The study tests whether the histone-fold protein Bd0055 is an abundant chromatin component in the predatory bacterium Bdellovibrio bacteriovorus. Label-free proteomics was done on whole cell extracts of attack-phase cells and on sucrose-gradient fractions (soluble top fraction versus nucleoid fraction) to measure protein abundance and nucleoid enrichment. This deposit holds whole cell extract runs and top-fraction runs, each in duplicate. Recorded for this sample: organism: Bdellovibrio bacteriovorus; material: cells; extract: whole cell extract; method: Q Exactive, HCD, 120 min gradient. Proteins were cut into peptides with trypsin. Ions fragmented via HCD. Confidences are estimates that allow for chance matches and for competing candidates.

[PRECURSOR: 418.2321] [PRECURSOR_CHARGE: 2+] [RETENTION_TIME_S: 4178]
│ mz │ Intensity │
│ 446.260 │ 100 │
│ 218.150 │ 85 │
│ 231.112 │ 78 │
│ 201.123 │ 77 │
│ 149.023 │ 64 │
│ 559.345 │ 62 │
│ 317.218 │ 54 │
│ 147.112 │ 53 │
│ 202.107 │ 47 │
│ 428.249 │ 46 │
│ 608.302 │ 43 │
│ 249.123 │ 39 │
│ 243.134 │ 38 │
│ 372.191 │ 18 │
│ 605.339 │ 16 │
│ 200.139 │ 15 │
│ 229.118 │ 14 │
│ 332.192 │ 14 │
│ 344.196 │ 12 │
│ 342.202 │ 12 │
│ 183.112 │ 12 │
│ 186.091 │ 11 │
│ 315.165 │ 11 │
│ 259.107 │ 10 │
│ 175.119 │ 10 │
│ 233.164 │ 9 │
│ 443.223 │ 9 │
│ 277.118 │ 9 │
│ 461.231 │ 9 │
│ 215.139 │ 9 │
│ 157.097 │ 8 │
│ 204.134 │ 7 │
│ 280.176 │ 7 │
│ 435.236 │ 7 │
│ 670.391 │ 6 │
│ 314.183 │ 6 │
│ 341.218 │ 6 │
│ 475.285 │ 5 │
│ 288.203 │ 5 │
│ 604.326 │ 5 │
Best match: EFIEVAK (prob. 0.99)
Mods: none
Chemical formula: C39H62N8O12
Calculated mass: 834.4487 Da
Error: +1.1 ppm
Intensity explained: 62%
Cleavages seen: 5 of 6
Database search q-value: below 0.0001
From protein: imidazole glycerol-phosphate synthase (hisF, Q6MME3)
Taxon: Bdellovibrio bacteriovorus
Measured neutral mass: 834.450 Da
Stretches of unproven order: E1-F2
Annotation: 147.11 -> y1 | 218.15 -> y2 | 317.22 -> y3 | 446.26 -> y4 | 559.35 -> y5 | 280.18 -> y5++ | 277.12 -> b2 | 200.14 -> y2-H2O | 201.12 -> y2-NH3 | 428.25 -> y4-H2O | 259.11 -> b2-H2O | 372.19 -> b3-H2O | 249.12 -> a2 | 215.14 -> int(IE-CO) | 229.12 -> int(EV) | 243.13 -> int(IE) | 342.20 -> int(IEV)